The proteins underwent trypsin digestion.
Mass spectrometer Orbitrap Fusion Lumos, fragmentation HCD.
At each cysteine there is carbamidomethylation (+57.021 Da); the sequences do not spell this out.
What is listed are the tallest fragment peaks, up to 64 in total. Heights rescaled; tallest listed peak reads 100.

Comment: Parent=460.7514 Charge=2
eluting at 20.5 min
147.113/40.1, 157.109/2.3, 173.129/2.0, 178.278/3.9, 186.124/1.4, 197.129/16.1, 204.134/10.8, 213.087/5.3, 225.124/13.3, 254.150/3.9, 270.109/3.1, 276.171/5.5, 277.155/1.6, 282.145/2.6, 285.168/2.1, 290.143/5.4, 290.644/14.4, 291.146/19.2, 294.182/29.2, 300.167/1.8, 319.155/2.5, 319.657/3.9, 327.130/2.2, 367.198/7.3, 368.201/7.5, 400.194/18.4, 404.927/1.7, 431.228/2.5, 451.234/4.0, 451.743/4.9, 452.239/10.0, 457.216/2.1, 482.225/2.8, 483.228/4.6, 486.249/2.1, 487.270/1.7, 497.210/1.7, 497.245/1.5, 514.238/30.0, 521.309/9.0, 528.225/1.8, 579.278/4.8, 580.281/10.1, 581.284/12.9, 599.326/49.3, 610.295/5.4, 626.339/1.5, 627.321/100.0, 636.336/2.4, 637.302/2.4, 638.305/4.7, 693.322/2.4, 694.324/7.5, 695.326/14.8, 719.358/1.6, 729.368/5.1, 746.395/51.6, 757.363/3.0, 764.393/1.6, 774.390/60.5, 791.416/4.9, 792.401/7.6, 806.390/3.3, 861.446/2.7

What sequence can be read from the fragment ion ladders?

Precursor (2+) at m/z 460.7514: neutral mass 919.488 Da.

y series, read from the C-terminus, starting from water plus a proton (19.018):
y1 147.113: +128.095 = K
y2 294.182: +147.069 = F
y? 521.309: +227.127 = a gap that may be A + R, or L/I + N, or Q + V (this step gives no order)
y? 636.336: +115.027 = D
y? 764.393: +128.057 = Q
MH+ minus the last y ion: 156.10 = R

The b-ion series, read from the N-terminus, with a start of 1.007 (one proton):
b2 285.168: +284.161 = a gap that may be Q + R (this step gives no order)
b3 400.194: +115.026 = D
b4 457.216: +57.022 = G
b5 514.238: +57.022 = G
b6 627.321: +113.083 = L/I
b7 774.390: +147.069 = F
Step from the last b ion to MH+ less water: 128.09 = K

Calculated mass 919.488 Da; matched peptide RQDGGLFK. The ladders do not distinguish L from I.

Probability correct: 0.99
Annotated peaks: y1 (147.113), y2-H2O (276.171), y2-NH3 (277.155), b2 (285.168), y2 (294.182), b3 (400.194), precursor-H2O++ (451.743), precursor-NH3++ (452.239), b4 (457.216), b5-NH3 (497.210), b5 (514.238), y5 (521.309), a6 (599.326), b6-NH3 (610.295), b6 (627.321), y6 (636.336), a7 (746.395), b7-NH3 (757.363), y7 (764.393), b7 (774.390)